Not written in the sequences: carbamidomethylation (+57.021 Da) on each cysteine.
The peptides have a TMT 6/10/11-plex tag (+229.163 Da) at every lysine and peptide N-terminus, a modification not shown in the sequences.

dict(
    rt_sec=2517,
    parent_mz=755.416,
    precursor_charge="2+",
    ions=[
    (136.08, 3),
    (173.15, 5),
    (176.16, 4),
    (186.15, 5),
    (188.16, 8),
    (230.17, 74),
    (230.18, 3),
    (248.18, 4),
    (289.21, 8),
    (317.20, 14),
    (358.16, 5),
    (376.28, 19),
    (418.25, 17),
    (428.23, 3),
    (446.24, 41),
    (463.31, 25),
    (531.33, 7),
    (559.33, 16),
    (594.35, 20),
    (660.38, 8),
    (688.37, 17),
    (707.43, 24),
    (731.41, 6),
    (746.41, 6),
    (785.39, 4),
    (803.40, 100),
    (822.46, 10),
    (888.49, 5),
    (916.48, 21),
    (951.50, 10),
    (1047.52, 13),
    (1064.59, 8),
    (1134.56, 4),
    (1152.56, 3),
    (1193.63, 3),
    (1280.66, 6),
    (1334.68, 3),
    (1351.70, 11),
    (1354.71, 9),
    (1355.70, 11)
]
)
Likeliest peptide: SELEDIMSK
Certainty: 0.99
Theoretical neutral mass: 1508.8162 Da | Explained intensity: 85% | Backbone bonds with an ion: 8 of 8 | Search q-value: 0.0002 | Order not fixed by the main ion series: none
Peaks accounted for:
ion	m/z
cleaved tag	230.17
a1	289.21
b1	317.20
internal-LED	358.16
y1	376.28
a2	418.25
b2-H2O	428.23
b2	446.24
y2	463.31
a3	531.33
b3	559.33
y3	594.35
a4	660.38
b4	688.37
y4	707.43
prec-H2O^2	746.41
b5-H2O	785.39
b5	803.40
y5	822.46
a6	888.49
b6	916.48
y6	951.50
b7	1047.52
y7	1064.59
b8	1134.56
y8	1193.63

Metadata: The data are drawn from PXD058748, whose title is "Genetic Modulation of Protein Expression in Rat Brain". The sample originates from Rattus norvegicus. The sample: material: whole brain. Peptides were produced with trypsin as the protease. Fragmentation: HCD; instrument: Orbitrap Fusion.